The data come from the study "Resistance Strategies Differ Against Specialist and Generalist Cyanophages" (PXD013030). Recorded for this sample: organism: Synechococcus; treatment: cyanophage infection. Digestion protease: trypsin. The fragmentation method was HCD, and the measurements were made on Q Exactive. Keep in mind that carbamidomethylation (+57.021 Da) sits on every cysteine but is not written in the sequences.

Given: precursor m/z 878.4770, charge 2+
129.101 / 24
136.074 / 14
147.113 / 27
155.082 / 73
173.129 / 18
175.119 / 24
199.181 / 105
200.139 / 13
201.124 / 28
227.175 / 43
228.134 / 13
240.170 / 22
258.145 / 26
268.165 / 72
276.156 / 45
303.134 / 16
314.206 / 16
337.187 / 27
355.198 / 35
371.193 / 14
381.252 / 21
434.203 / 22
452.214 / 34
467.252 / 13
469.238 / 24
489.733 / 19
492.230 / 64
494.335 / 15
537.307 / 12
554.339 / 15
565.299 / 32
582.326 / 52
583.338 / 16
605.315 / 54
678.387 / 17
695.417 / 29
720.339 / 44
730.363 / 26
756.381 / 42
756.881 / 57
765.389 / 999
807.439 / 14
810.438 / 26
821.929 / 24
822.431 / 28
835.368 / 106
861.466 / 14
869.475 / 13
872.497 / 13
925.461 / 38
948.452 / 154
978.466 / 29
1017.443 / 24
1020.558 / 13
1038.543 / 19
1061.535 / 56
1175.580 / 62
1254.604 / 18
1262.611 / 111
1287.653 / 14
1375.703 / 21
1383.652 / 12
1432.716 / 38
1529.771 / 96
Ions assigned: 147.11 is y1 | 276.16 is y2 | 492.23 is y4 | 605.32 is y5 | 720.34 is y6 | 835.37 is y7 | 948.45 is y8 | 1061.54 is y9 | 1175.58 is y10 | 1262.61 is y11 | 1375.70 is y12 | 1432.72 is y13 | 1529.77 is y14 | 765.39 is y14^2 | 821.93 is y15^2 | 227.18 is b2 | 381.25 is b4 | 494.34 is b5 | 129.10 is y1-H2O | 258.15 is y2-H2O | 756.38 is y14-H2O^2 | 756.88 is y14-NH3^2 | 678.39 is b7-NH3 | 199.18 is a2 | 869.48 is precursor-H2O^2 | 155.08 is PG internal | 173.13 is LS-CO internal | 200.14 is NL-CO internal | 201.12 is LS internal | 228.13 is NL internal | 268.17 is LPG internal | 355.20 is PGLS internal | 469.24 is PGLSN internal | 582.33 is PGLSNL internal | 822.43 is y15^2 13C
Match: LLPGLSNLIDDISEEK (high, 99%)
Modifications: none | Calculated monoisotopic mass: 1754.9302 Da | Precursor mass error: +5.3 ppm | Intensity explained: 82% | Cleavages seen: 14 of 15 | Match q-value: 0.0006 | Order not shown by the fragments: S13-E14